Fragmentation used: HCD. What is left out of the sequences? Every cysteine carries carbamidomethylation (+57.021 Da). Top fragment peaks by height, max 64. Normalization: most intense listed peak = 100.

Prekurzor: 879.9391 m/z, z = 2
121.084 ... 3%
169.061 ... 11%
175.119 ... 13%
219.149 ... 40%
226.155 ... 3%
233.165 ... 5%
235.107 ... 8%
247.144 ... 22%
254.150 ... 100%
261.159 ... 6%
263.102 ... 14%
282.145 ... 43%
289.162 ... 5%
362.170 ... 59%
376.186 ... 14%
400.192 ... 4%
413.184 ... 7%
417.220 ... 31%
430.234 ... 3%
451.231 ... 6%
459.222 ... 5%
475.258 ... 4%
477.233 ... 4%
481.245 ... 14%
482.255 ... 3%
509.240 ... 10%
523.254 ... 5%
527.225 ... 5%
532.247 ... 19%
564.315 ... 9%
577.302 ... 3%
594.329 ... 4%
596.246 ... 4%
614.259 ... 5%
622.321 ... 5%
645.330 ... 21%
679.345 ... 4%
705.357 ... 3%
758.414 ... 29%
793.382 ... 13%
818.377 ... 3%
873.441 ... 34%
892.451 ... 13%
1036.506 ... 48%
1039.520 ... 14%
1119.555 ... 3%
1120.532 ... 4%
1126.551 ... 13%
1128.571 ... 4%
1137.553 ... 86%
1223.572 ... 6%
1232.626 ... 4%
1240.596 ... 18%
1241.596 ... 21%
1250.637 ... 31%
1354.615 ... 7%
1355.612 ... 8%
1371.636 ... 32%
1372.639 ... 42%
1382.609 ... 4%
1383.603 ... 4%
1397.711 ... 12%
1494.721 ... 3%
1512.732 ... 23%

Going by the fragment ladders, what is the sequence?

At charge 2+, a precursor m/z of 879.9391 gives a neutral mass of 1757.864 Da.

In the y series, reading runs from the C-terminus and begins at water plus a proton (19.018):
y1 175.119: +156.101 = R
y2 289.162: +114.043 = N
y3 417.220: +128.058 = Q
y4 532.247: +115.027 = D
y5 645.330: +113.083 = L/I
y6 758.414: +113.084 = L/I
y7 873.441: +115.027 = D
y8 1036.506: +163.065 = Y
y9 1137.553: +101.047 = T
y10 1250.637: +113.084 = L/I
y11 1397.711: +147.074 = F
y12 1512.732: +115.021 = D
MH+ - last y ion: 246.14 = a gap that fits F + V (order open)

With a proton (1.007) as the starting point, the b ladder from the N-terminus reads:
b2 247.144: +246.137 = a gap that fits F + V (order open)
b3 362.170: +115.026 = D
b4 509.240: +147.070 = F
b5 622.321: +113.081 = L/I

Combined: [246.137 Da]DFLTYDLLDQNR. These steps give only the mass of each gap. L stands for leucine or isoleucine, which have the same mass.

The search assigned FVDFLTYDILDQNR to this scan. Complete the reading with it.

Gap 246.137 -> FV (246.137)
Peptide mass: 1757.862 Da (calculated).

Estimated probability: 0.99
Peak identities:
  175.119 y1
  219.149 a2
  233.165 internal-FL-CO
  235.107 internal-DF-CO
  247.144 b2
  261.159 internal-FL
  263.102 internal-DF
  289.162 y2
  362.170 b3
  376.186 internal-DFL
  400.192 y3-NH3
  417.220 y3
  475.258 internal-VDFL
  477.233 internal-DFLT
  481.245 a4
  509.240 b4
  532.247 y4
  594.329 a5
  622.321 b5
  645.330 y5
  705.357 b6-H2O
  758.414 y6
  873.441 y7
  1036.506 y8
  1120.532 y9-NH3
  1137.553 y9
  1232.626 y10-H2O
  1250.637 y10
  1397.711 y11
  1494.721 y12-H2O
  1512.732 y12